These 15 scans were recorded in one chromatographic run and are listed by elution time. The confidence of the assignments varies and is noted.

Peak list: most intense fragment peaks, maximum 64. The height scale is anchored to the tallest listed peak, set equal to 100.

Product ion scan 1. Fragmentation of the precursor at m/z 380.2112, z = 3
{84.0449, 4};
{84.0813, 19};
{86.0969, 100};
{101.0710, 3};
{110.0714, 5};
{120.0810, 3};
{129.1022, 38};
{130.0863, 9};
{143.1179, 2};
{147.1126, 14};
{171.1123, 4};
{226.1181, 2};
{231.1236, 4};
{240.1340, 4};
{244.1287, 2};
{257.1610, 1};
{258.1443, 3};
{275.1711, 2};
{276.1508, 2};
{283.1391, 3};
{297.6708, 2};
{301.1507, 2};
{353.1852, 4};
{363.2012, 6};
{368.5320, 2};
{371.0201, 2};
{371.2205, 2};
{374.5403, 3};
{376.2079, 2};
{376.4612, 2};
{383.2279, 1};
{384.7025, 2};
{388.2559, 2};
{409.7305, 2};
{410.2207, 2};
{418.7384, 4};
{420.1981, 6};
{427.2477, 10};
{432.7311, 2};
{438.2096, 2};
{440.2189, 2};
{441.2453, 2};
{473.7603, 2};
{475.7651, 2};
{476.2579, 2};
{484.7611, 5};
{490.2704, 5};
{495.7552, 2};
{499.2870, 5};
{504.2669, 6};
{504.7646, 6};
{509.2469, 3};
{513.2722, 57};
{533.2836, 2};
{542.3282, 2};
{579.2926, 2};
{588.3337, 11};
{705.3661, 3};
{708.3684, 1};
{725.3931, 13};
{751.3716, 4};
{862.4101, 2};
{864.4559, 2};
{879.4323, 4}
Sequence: LGDKHAT[Formyl]LQK
Conf.: 0.90
Precursor mass error: -2.1 ppm | Backbone bonds with an ion: 8 of 9 | Protein's organism: Homo sapiens
Explained peaks: 84.04: immonium Q-NH3, 84.08: immonium K-NH3, 86.10: immonium L/I, 101.07: immonium Q, 110.07: immonium H, 129.10: y1-H2O, 130.09: y1-NH3, 143.12: a2, 147.11: y1, 171.11: b2, 244.13: internal DK, 257.16: y2-H2O, 258.14: a3, 275.17: y2, 276.15: b5++, 301.15: internal GDK, 363.20: y6++, 374.54: prec-NH3+++, 388.26: y3, 418.74: y7-NH3++, 427.25: y7++, 432.73: b8++, 438.21: internal GDKH, 484.76: y8++, 499.29: y4-H2O, 504.27: y9-H2O++, 504.76: y9-H2O++ 13C, 513.27: y9++, 533.28: b5-H2O, 588.33: y5, 708.37: y6-NH3, 725.39: y6, 751.37: b7, 864.46: b8

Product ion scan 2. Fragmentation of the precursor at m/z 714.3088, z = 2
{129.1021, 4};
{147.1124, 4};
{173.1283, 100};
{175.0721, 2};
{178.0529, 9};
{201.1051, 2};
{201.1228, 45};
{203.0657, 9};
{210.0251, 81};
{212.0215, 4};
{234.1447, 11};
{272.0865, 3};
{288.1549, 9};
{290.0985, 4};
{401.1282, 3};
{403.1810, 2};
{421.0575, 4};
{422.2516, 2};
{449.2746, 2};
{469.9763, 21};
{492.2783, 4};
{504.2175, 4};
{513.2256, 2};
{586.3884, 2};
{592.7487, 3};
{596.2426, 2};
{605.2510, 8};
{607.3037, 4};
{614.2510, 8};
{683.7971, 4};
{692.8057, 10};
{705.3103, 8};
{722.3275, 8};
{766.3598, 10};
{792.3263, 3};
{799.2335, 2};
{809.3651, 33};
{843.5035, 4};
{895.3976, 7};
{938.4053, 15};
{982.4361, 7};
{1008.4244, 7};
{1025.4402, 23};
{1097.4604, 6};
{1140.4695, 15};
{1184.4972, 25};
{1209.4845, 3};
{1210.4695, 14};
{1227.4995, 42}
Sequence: SLSDSESDDSK[Carbamyl]SK
Conf.: 0.90
Precursor mass error: -2.0 ppm | Backbone bonds with an ion: 10 of 12 | Protein's organism: Homo sapiens
Explained peaks: 129.10: y1-H2O, 147.11: y1, 173.13: a2, 175.07: internal SD-CO, 201.12: b2, 203.07: internal SD, 234.14: y2, 272.09: internal SDS-H2O, 288.15: b3, 290.10: internal SDS, 403.18: b4, 492.28: y4, 504.22: y9-H2O++, 513.23: y9++, 605.25: y11-H2O++, 607.30: y5, 614.25: y11++, 705.31: prec-H2O++, 722.33: y6, 792.33: y7-NH3, 809.37: y7, 938.41: y8, 1008.42: y9-NH3, 1025.44: y9, 1140.47: y10, 1209.48: y11-H2O, 1210.47: y11-NH3, 1227.50: y11

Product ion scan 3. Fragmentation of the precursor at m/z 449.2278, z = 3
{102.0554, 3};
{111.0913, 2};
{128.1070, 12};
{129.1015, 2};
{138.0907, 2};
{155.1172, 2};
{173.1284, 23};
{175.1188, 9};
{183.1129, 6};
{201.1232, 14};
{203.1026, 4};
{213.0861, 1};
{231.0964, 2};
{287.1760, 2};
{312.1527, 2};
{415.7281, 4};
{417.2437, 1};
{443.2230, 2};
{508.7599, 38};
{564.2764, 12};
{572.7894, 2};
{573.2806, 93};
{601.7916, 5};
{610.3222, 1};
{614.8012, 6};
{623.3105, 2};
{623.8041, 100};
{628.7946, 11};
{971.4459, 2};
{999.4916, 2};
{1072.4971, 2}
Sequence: VTEGQ[Deamidated]QERLER
Conf.: 0.90
Close rivals: VTEGQQ[Deamidated]ERLER (0.05)
Too few site-determining ions to place the modification firmly.
Precursor mass error: -1.3 ppm | Backbone bonds with an ion: 7 of 10 | Protein's organism: Homo sapiens
Explained peaks, taking the likeliest candidate: 102.06: immonium E, 173.13: a2, 175.12: y1, 183.11: b2-H2O, 201.12: b2, 203.10: internal TE-CO, 213.09: internal TE-H2O, 231.10: internal TE, 287.18: y4++, 312.15: b3-H2O, 415.73: y6++, 417.24: y3, 443.22: prec-H2O+++, 508.76: y8++, 564.28: y9-H2O++, 573.28: y9++, 614.80: y10-H2O++, 623.80: y10++, 999.49: y8-NH3

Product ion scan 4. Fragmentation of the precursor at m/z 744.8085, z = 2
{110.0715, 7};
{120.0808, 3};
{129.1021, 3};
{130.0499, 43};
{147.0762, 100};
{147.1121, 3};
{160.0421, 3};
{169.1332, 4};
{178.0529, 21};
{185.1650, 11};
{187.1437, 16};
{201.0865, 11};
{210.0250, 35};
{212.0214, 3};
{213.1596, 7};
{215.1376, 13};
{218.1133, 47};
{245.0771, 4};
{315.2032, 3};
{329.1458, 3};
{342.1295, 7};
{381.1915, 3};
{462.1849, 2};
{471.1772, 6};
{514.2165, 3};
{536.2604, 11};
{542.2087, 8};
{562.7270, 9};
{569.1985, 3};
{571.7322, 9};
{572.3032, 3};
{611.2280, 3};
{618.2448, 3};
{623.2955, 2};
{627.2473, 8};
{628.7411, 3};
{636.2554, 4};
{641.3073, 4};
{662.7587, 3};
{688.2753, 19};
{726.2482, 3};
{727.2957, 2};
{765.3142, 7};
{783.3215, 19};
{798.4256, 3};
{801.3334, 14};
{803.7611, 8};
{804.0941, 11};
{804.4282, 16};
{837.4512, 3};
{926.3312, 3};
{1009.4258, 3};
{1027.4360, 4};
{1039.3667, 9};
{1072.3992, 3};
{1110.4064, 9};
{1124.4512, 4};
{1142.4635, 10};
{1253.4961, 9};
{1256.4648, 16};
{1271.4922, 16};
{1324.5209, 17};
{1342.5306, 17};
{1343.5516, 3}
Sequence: LTW[Oxidation]HSC[Carbamidomethyl]PEDEAQ
Conf.: 0.70
Close rivals: another sequence or form (0.30)
Explained peaks: 110.07: immonium H, 130.05: y1-NH3, 147.08: y1, 187.14: a2, 201.09: y2-NH3, 215.14: b2, 218.11: y2, 245.08: internal ED, 329.15: y3-H2O, 342.13: internal PED, 462.18: y4, 514.22: b8++, 536.26: b4-H2O, 542.21: internal PEDEA, 562.73: b9-H2O++, 571.73: b9++, 623.30: b5-H2O, 627.25: b10-H2O++, 628.74: y10-H2O++, 636.26: b10++, 641.31: b5, 662.76: b11-H2O++, 688.28: y6, 783.32: b6-H2O, 801.33: b6, 1009.43: b8-H2O, 1027.44: b8, 1072.40: y9, 1124.45: b9-H2O, 1142.46: b9, 1253.50: b10-H2O, 1256.46: y10-H2O, 1271.49: b10, 1324.52: b11-H2O, 1342.53: b11

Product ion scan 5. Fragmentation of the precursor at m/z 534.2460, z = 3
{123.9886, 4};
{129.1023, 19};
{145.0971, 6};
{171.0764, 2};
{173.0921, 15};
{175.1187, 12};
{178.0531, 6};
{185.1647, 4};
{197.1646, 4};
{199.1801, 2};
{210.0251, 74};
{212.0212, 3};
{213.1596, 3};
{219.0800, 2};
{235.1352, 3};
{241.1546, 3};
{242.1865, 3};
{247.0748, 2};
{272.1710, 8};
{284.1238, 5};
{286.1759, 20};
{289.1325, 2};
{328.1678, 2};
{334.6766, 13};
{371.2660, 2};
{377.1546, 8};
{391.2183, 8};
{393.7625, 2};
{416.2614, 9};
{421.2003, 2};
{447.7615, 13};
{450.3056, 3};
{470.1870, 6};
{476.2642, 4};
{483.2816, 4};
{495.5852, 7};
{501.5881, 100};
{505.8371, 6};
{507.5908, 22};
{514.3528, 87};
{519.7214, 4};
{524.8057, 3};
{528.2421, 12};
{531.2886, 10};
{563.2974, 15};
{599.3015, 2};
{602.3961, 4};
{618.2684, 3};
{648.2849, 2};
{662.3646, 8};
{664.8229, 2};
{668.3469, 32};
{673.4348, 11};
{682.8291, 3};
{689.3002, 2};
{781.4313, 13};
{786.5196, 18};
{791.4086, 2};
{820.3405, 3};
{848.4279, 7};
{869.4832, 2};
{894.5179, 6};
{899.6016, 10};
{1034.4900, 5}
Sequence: RSRS[Phospho]GEGEVSGLMR
Conf.: 0.65
Close rivals: RS[Phospho]RSGEGEVSGLMR (0.35)
Too few site-determining ions to place the modification firmly.
Protein's organism: Homo sapiens
Explained peaks, taking the likeliest candidate: 175.12: y1, 235.14: b4-H3PO4++, 284.12: b4++, 289.13: y2-NH3, 328.17: b6-H3PO4++, 377.15: b6++, 421.20: b8-H3PO4++, 470.19: b8++, 476.26: y4, 501.59: prec-H3PO4+++, 519.72: b9++, 528.24: prec-H2O+++, 563.30: y5, 599.30: b12-H3PO4++, 648.28: b12++, 662.36: y6, 664.82: b13-H3PO4++, 791.41: y7, 848.43: y8, 1034.49: y10

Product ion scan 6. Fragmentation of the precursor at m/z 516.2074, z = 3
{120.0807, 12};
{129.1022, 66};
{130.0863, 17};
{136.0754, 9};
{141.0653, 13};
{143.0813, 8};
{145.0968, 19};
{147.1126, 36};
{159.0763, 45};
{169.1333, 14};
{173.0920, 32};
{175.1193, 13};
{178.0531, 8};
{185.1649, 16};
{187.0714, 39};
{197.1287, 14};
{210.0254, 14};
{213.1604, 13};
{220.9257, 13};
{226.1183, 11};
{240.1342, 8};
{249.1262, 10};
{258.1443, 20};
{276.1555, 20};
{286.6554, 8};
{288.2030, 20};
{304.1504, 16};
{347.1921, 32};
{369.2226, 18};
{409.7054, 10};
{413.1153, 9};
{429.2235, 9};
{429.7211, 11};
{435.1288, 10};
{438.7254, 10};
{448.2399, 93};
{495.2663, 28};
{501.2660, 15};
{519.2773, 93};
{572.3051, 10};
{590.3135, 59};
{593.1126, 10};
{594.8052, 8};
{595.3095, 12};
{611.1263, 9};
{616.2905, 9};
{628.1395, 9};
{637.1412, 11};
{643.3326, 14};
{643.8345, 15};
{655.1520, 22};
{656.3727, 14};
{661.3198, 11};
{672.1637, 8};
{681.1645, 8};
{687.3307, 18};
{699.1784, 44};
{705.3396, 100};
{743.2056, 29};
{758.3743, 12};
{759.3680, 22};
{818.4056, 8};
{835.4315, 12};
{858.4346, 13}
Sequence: GETTTEAVDAATAEK plus an iron(III) ion in place of three protons (+52.911 Da), site not determined
Conf.: 0.90
Protein's organism: Streptococcus sp.
Explained peaks: 129.10: y1-H2O, 130.09: y1-NH3, 143.08: internal AA, 145.10: internal AT-CO, 147.11: y1, 159.08: a2, 173.09: internal AT, 187.07: b2, 258.14: y2-H2O, 276.16: y2, 286.66: y6-H2O++, 304.15: internal TTT, 347.19: y3, 429.22: y9-H2O++, 448.24: y4, 501.27: y5-H2O, 519.28: y5, 572.31: y6-H2O, 590.31: y6, 672.16: b6, 687.33: y7-H2O, 705.34: y7, 743.21: b7

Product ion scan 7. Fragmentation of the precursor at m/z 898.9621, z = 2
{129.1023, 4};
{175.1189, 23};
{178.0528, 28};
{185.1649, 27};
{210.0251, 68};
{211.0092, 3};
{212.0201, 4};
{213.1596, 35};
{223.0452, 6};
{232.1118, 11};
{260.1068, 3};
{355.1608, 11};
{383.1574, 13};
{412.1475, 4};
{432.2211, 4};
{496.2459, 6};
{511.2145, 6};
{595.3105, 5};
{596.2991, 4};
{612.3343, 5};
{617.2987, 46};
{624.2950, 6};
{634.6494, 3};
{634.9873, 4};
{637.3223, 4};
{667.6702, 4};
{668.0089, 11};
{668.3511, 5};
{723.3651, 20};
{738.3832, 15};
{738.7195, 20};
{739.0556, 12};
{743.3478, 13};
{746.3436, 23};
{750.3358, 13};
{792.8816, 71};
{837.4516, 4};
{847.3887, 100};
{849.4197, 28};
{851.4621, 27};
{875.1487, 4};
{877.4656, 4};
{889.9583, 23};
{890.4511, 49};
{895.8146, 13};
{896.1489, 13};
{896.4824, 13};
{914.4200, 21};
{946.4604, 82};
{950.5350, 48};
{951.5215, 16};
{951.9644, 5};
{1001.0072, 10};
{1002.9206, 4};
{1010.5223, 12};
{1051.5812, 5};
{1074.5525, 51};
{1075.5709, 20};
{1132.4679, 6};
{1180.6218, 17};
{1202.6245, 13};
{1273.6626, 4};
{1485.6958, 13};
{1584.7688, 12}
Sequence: VLVN[Ammonia-loss]DAQKVTEGQQER
Conf.: 0.75
Close rivals: another sequence or form (0.25)
Explained peaks: 175.12: y1, 185.16: a2, 213.16: b2, 383.16: internal VN[Ammonia-loss]DA, 412.15: internal N[Ammonia-loss]DAQ, 432.22: y3, 595.31: b6, 617.30: y5, 637.32: y11++, 723.37: b7, 738.38: b14-H2O++, 743.35: y13++, 746.34: y6, 792.88: y14++, 847.39: y7, 849.42: y15++, 851.46: b8, 889.96: prec-H2O++, 890.45: prec-NH3++, 946.46: y8, 950.54: b9, 1051.58: b10, 1074.55: y9, 1180.62: b11, 1202.62: y10, 1273.66: y11, 1485.70: y13, 1584.77: y14

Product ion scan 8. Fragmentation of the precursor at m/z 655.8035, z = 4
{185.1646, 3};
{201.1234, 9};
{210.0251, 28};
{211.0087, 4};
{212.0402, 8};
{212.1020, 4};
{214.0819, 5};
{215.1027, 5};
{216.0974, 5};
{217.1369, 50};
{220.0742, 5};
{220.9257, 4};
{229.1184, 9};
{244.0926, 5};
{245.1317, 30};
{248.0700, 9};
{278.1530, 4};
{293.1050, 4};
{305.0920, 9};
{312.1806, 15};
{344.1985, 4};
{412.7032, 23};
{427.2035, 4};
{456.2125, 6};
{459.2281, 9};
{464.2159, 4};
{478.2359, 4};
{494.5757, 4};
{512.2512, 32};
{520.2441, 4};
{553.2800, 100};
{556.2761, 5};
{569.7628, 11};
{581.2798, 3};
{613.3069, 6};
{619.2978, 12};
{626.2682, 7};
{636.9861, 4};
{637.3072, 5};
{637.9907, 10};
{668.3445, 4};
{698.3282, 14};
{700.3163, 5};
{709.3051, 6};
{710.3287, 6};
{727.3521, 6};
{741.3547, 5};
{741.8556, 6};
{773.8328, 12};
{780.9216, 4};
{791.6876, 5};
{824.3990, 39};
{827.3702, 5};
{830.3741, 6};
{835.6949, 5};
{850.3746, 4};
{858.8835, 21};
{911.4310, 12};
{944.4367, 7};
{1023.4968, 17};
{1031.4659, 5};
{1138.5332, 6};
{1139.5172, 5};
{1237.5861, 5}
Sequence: IDQENNETKQSFC[Carbamidomethyl]LSPNSVDHR picked at isotope +2
Conf.: 0.75
Close rivals: IDQEN[Deamidated]NETKQSFC[Carbamidomethyl]LSPNSVDHR picked at isotope +1 (0.05); another sequence or form (0.20)
Either deamidation, or the instrument picked a heavier isotope.
Protein's organism: Homo sapiens
Explained peaks, taking the likeliest candidate: 201.12: a2, 229.12: b2, 312.18: y2, 412.70: y7++, 427.20: y3, 456.21: y8++, 613.31: y5, 709.31: b12-NH3++, 710.33: y6-NH3, 727.35: y6, 824.40: y7, 835.69: y21+++, 911.43: y8, 944.44: y16-NH3++

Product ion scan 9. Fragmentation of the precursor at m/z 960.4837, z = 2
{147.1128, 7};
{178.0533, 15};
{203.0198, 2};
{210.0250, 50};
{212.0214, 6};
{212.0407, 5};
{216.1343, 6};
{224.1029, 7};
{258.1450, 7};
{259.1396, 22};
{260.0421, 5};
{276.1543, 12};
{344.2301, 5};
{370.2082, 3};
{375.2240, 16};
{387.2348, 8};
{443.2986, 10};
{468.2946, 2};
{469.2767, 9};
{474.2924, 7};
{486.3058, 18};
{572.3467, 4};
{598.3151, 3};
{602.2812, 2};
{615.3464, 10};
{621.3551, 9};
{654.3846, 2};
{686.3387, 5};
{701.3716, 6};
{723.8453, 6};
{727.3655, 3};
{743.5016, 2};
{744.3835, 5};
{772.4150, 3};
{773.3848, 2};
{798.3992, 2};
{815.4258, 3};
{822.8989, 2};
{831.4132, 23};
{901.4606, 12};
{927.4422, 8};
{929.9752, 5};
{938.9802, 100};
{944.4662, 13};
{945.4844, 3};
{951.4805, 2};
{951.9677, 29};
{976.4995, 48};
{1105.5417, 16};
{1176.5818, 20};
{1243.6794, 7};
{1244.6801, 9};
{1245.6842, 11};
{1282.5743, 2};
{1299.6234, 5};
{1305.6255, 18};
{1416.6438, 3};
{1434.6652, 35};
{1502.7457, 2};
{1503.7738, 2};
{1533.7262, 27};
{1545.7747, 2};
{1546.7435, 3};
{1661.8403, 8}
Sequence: SK[Carbamyl]KVEEAEPEEFVVEK
Conf.: 0.85
Close rivals: another sequence or form (0.15)
Precursor mass error: +0.2 ppm | Backbone bonds with an ion: 12 of 15 | Protein's organism: Homo sapiens
Explained peaks: 147.11: y1, 258.15: y2-H2O, 259.14: b2, 276.15: y2, 370.21: b3-NH3, 375.22: y3, 387.23: b3, 468.29: b4-H2O, 469.28: b4-NH3, 474.29: y4, 486.31: b4, 598.32: b5-NH3, 602.28: internal PEEFV, 615.35: b5, 621.36: y5, 723.85: b12++, 727.37: b6-NH3, 744.38: b6, 773.38: b13++, 798.40: b7-NH3, 815.43: b7, 822.90: b14++, 831.41: y14++, 927.44: b8-NH3, 944.47: b8, 951.48: prec-H2O++, 951.97: prec-NH3++, 976.50: y8, 1105.54: y9, 1176.58: y10, 1282.57: b11-NH3, 1299.62: b11, 1305.63: y11, 1416.64: y12-H2O, 1434.67: y12, 1533.73: y13, 1661.84: y14

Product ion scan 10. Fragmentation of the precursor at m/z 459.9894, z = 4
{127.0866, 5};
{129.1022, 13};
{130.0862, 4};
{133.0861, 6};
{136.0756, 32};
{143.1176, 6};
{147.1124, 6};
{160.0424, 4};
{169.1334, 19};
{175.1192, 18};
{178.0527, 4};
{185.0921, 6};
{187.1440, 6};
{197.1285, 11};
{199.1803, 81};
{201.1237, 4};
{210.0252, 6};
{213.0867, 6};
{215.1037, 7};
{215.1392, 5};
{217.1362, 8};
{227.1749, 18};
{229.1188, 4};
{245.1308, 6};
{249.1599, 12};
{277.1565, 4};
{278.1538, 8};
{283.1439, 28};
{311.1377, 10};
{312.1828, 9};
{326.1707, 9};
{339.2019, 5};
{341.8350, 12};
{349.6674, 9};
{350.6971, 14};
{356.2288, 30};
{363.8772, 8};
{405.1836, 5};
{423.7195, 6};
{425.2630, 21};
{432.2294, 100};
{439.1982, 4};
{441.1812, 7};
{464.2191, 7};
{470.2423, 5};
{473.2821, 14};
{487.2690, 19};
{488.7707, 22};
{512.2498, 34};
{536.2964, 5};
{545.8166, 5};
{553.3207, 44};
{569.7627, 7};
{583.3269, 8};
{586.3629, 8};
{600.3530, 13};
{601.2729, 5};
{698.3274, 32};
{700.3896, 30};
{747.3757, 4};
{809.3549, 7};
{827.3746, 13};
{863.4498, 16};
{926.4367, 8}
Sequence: [Carbamyl]-ALKMIVDPVEPHGEMK
Conf.: 0.55
Close rivals: ALK[Carbamyl]MIVDPVEPHGEMK (0.35)
Too few site-determining ions to place the modification firmly.
Protein's organism: Homo sapiens
Explained peaks, taking the likeliest candidate: 129.10: y1-H2O, 130.09: y1-NH3, 147.11: y1, 278.15: y2, 326.17: internal PVE, 339.20: b3-NH3, 341.84: y9+++, 349.67: y6++, 356.23: b3, 405.18: y7-H2O++, 464.22: y4, 470.24: b4-NH3, 487.27: b4, 512.25: y9++, 569.76: y10++, 583.33: b5-NH3, 600.35: b5, 601.27: y5, 698.33: y6, 809.35: y7-H2O, 827.37: y7, 926.44: y8

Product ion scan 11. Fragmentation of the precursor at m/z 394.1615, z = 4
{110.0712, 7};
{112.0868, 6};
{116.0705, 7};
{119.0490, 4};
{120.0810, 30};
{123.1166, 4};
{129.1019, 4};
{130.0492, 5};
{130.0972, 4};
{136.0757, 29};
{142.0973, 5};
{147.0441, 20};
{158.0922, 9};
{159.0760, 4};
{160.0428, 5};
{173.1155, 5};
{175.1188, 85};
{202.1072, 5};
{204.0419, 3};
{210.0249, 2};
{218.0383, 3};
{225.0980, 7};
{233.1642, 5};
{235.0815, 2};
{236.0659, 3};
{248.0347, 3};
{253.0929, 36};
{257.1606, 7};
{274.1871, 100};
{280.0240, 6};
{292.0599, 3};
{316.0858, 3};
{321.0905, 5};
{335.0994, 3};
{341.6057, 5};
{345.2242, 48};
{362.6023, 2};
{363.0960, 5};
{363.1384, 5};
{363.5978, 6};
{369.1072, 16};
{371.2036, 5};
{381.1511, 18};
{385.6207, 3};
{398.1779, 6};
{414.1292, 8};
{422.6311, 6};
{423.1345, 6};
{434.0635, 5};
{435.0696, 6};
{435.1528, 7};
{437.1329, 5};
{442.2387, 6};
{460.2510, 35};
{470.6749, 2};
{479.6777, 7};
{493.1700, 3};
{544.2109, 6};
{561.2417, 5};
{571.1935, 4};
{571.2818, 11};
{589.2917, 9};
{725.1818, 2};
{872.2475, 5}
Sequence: unknown

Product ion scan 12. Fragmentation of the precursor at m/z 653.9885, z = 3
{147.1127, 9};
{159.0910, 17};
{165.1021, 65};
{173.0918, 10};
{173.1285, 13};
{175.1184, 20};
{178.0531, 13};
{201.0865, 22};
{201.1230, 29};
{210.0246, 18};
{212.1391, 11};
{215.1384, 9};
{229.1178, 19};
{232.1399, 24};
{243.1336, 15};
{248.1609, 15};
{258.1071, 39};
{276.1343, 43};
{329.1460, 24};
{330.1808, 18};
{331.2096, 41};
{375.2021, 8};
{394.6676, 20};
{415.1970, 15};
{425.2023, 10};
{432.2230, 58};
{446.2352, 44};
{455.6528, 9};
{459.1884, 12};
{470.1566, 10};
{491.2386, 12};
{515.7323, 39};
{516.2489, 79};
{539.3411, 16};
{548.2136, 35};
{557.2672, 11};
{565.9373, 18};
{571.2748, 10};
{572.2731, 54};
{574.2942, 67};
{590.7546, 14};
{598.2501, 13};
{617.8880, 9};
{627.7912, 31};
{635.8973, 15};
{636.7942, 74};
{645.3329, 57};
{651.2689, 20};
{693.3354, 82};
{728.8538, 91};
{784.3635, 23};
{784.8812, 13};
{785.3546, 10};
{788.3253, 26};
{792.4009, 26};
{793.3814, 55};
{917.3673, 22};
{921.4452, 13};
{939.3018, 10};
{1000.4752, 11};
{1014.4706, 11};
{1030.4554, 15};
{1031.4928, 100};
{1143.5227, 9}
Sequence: IEALEQENSELERENR picked at isotope +1
Conf.: 0.55
Close rivals: another sequence or form (0.45)
Explained peaks: 175.12: y1, 215.14: a2, 243.13: b2, 1014.47: b9, 1143.52: b10

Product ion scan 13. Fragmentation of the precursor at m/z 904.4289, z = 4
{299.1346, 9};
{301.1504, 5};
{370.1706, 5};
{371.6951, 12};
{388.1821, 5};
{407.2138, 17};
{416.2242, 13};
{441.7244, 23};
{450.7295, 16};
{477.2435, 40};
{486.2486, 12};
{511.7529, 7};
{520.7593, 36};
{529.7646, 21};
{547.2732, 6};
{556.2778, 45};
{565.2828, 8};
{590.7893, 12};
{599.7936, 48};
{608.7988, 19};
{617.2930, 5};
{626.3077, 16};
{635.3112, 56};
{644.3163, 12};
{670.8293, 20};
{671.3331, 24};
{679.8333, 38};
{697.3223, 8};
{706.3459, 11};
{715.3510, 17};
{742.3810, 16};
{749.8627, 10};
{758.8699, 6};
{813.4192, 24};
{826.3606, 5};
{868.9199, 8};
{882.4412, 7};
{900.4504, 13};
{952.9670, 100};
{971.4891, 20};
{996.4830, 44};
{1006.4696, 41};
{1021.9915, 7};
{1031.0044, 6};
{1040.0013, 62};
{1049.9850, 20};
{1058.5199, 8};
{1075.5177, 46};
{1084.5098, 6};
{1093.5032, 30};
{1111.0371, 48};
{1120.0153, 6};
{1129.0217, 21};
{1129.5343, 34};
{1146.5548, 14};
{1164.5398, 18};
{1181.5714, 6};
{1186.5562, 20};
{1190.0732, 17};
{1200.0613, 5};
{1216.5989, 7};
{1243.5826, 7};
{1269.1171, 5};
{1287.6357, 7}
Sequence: RSTAPSAAASASASAAASSPAGGGAEALELLEH[Oxidation]C[Carbamidomethyl]GVC[Carbamidomethyl]R
Conf.: 0.25
Close rivals: RSTAPSAAASASASAAASSP[Oxidation]AGGGAEALELLEHC[Carbamidomethyl]GVC[Carbamidomethyl]R (0.05); another sequence or form (0.70)
Too few site-determining ions to place the modification firmly.
Explained peaks, taking the likeliest candidate: 301.15: internal SAAA, 371.70: b8++, 407.21: b9++, 416.22: b4, 441.72: b10-H2O++, 450.73: b10++, 477.24: b11-H2O++, 486.25: b11++, 520.76: b12-H2O++, 529.76: b12++, 556.28: b13-H2O++, 565.28: b13++, 599.79: b14-H2O++, 608.80: b14++, 635.31: b15-H2O++, 644.32: b15++, 670.83: b16-H2O++, 671.33: b16-H2O++ 13C, 679.83: b16++, 706.35: b17-H2O++, 715.35: b17++, 742.38: b8, 749.86: b18-H2O++, 758.87: b18++, 813.42: b9, 882.44: b10-H2O, 900.45: b10, 971.49: b11, 1006.47: y19++, 1049.99: y20++, 1058.52: b12, 1093.50: y21++, 1120.02: y22-H2O++, 1129.02: y22++, 1164.54: y23++, 1200.06: y24++, 1216.60: b14, 1243.58: y25++, 1287.64: b15

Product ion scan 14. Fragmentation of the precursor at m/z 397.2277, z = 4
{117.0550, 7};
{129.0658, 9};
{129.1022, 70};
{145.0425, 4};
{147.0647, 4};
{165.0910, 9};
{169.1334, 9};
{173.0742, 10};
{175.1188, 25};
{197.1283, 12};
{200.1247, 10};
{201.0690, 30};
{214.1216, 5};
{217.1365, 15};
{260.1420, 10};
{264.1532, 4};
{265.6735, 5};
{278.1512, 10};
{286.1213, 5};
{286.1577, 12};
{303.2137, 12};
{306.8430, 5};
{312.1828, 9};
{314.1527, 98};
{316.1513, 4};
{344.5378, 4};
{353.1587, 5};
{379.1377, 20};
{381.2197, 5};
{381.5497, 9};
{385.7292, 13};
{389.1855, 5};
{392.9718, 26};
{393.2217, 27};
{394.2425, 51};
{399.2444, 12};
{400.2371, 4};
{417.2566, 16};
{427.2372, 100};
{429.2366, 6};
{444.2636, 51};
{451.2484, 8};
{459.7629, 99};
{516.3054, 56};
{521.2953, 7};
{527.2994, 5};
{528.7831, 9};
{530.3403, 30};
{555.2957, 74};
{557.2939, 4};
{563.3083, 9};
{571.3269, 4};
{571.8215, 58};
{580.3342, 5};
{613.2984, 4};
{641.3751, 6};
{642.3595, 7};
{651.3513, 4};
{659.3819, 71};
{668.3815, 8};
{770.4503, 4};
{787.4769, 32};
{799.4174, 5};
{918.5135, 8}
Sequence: unknown

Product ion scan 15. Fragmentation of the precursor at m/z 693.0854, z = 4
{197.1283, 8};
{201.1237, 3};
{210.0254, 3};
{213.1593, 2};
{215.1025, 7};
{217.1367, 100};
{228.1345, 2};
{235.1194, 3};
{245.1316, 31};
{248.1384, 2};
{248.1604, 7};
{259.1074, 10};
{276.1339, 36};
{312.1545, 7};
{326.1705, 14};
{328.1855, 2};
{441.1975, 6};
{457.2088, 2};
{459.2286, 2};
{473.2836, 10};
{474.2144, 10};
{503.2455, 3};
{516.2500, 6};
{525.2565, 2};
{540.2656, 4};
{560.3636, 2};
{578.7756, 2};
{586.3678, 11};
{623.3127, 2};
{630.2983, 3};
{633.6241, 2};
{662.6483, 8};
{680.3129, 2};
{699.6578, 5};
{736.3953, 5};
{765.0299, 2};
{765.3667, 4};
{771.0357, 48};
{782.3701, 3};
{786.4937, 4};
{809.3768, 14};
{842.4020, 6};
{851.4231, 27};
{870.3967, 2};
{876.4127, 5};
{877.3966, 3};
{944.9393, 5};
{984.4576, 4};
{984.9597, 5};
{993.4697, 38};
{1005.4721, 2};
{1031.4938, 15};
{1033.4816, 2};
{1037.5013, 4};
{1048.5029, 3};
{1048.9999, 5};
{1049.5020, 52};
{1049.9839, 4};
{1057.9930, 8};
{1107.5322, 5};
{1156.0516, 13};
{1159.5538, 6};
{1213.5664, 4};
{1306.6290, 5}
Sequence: MIVDPVEPHGE[Dehydrated]MKFQW[Oxidation]DLNAWTK
Conf.: 0.20
Close rivals: MIVDPVEPHGE[Dehydrated]MKFQWDLNAW[Oxidation]TK (0.20); another sequence or form (0.60)
Too few site-determining ions to place the modification firmly.
Explained peaks, taking the likeliest candidate: 197.13: internal PV, 213.16: internal IV, 215.10: internal VD, 217.14: a2, 228.13: internal LN, 235.12: internal PH, 245.13: b2, 248.14: internal FQ-CO, 248.16: y2, 276.13: internal FQ, 312.15: internal VDP, 326.17: internal PVE, 328.19: internal IVD, 441.20: internal DPVE, 459.23: b4, 516.25: y8-H2O++, 525.26: y8++, 630.30: y15+++, 662.65: y16+++, 771.04: y19+++, 809.38: y20+++, 842.40: y21+++, 876.41: y14++, 944.94: y15++, 984.46: y16-H2O++, 984.96: y16-NH3++, 993.47: y16++, 1031.49: y8-H2O, 1049.50: y8, 1057.99: y17++, 1107.53: y18++, 1156.05: y19++, 1159.55: y9-H2O, 1213.57: y20++, 1306.63: y10-H2O

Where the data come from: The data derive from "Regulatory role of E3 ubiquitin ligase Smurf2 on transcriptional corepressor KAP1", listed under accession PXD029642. Derived from Homo sapiens. The sample: strain: HEK293T; material: cells; genotype: FLAG-KAP1 overexpression. For digestion, trypsin was used. Instrument: Q Exactive; fragmentation: HCD.